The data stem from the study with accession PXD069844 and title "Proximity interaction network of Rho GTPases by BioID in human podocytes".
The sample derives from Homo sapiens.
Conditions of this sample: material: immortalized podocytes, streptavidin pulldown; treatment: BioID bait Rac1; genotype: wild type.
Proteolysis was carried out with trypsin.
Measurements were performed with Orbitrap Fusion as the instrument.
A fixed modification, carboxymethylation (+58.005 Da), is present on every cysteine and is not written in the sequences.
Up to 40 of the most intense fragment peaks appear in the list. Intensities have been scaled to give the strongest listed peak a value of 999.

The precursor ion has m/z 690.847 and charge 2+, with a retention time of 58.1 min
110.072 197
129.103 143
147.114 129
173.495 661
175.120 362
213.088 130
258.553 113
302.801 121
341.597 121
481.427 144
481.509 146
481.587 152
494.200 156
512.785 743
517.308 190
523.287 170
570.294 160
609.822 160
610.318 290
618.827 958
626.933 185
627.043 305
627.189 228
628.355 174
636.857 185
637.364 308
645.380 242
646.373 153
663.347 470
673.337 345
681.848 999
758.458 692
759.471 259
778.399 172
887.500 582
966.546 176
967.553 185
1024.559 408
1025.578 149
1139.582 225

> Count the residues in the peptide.
Its length is 12 residues.

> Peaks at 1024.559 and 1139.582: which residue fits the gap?
Between the peaks lies a gap of 115.023, matching aspartate (D), for which the residue mass is 115.027.

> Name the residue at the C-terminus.
Arginine (R)

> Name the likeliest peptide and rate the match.
GSPDHELQQTIR
ID confidence: 99%
Other candidates: -

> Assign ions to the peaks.
175.120: y1
517.308: y4
645.380: y5
758.458: y6
887.500: y7
1024.559: y8
512.785: y8++
1139.582: y9
570.294: y9++
618.827: y10++
494.200: b5
628.355: y5-NH3
609.822: y10-H2O++
610.318: y10-NH3++
681.848: prec-H2O++
213.088: int(PD)
110.072: imm(H)